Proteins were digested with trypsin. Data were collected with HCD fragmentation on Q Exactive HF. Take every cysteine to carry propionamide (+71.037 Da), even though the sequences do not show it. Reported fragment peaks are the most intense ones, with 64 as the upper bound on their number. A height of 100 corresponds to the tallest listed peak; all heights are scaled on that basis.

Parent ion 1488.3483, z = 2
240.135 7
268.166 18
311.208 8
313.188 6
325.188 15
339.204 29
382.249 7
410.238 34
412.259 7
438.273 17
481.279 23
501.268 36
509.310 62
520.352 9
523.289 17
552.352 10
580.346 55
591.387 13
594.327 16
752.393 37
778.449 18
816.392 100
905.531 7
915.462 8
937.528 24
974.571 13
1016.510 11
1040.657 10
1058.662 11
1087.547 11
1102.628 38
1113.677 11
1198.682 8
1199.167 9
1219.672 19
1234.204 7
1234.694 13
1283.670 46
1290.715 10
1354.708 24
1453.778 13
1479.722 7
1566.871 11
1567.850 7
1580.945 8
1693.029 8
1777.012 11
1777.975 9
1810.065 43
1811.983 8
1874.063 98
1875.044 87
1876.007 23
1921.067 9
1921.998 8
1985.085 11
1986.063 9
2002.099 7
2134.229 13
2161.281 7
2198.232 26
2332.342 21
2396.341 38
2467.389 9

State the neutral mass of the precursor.
2974.682 Da. Working: subtract the proton mass 1.00728 from the m/z, then multiply by 2.

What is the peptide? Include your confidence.
#1 APAVAVAPTPVQPPIIVAPVATVPAM[Oxidation]PQEK 0.99

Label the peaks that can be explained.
{"240.135": "b3", "268.166": "internal-PAV", "311.208": "a4", "325.188": "internal-PVQ", "339.204": "b4", "382.249": "a5", "410.238": "b5", "438.273": "internal-PAVAV", "501.268": "y4", "509.310": "b6", "520.352": "internal-PPIIV", "523.289": "internal-PTPVQ", "552.352": "a7", "580.346": "b7", "591.387": "internal-PPIIVA", "752.393": "y7-CH4SO", "778.449": "b9", "816.392": "y7", "905.531": "y18-CH4SO++", "915.462": "y8", "937.528": "y18++", "974.571": "b11", "1016.510": "y9", "1087.547": "y10", "1102.628": "b12", "1198.682": "y23++", "1219.672": "y12-CH4SO", "1283.670": "y12", "1290.715": "y13-CH4SO", "1354.708": "y13", "1453.778": "y14", "1566.871": "y15", "1693.029": "b18", "1777.012": "y17", "1810.065": "y18-CH4SO", "1874.063": "y18", "1985.085": "y19-NH3", "2002.099": "y19", "2134.229": "y21-CH4SO", "2198.232": "y21", "2332.342": "y23-CH4SO", "2396.341": "y23", "2467.389": "y24"}

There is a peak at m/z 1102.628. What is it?
The ion b12 accounts for m/z 1102.628: the first 12 residues (APAVAVAPTPVQ), charge 1+.

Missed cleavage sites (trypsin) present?
None were missed.

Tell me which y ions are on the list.
y4, y7, y8, y9, y10, y12, y13, y14, y15, y17, y18, y19, y21, y23 and y24.

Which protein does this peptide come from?
Ribosome-binding protein 1 (RRBP1, Q9P2E9), residues 102 to 131.